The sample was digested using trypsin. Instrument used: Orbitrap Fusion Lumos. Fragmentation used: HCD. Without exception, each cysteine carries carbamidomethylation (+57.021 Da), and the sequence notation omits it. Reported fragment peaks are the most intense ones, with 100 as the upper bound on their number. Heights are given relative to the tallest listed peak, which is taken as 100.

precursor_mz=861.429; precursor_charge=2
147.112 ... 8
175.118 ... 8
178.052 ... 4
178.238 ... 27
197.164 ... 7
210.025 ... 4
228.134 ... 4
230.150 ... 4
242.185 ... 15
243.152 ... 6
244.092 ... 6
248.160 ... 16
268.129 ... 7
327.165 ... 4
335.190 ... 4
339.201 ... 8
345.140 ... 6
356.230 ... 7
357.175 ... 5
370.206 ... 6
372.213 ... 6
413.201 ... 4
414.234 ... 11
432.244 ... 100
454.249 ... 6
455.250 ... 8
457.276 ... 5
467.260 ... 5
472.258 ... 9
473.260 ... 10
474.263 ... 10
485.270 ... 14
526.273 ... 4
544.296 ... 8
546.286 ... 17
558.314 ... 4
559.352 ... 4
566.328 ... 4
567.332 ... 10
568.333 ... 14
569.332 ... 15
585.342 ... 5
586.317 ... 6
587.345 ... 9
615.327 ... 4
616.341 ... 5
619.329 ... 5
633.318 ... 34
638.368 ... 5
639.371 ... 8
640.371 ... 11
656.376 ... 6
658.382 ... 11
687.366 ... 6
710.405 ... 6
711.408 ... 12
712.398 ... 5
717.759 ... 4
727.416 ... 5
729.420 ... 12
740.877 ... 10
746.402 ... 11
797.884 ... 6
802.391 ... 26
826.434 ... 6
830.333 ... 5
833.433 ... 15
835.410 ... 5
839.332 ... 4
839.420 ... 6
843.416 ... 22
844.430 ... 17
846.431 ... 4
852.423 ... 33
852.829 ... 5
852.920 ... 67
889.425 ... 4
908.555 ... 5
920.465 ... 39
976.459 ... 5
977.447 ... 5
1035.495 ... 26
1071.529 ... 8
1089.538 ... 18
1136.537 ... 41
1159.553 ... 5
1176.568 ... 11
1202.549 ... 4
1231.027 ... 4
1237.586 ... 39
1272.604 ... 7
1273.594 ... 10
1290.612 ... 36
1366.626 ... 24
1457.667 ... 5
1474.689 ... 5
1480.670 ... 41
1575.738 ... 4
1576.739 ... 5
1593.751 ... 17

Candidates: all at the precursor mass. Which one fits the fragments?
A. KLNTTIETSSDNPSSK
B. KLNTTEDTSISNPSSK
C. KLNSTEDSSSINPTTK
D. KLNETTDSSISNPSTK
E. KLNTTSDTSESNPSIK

D, sequence KLNETTDSSISNPSTK. Matched ions (b and y): 9 for A, 13 for B, 9 for C, 28 for D and 9 for E.

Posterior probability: 99%
Matched peaks:
432.244 → y4
852.920 → p-NH3 2+
1136.537 → y11
1480.670 → y14
920.465 → y9
1237.586 → y12
1290.612 → b12
633.318 → y6
852.423 → p-H2O 2+
802.391 → b7
1035.495 → y10
1366.626 → y13
1089.538 → b10
546.286 → y5
1593.751 → y15
248.160 → y2
833.433 → y8
242.185 → b2
485.270 → b4
414.234 → y4-H2O
1176.568 → b11
746.402 → y7
1273.594 → b12-NH3
147.112 → y1
1071.529 → b10-H2O
339.201 → b3-NH3
356.230 → b3
1272.604 → b12-H2O
244.092 → int(NE)
687.366 → b6
345.140 → int(NET)
586.317 → b5
457.276 → a4
976.459 → b9
1159.553 → b11-NH3
1576.739 → y15-NH3
1457.667 → b14-NH3
357.175 → int(LNE)
1474.689 → b14
467.260 → b4-H2O
889.425 → b8
228.134 → int(LN)
230.150 → y2-H2O
1575.738 → b15
335.190 → y3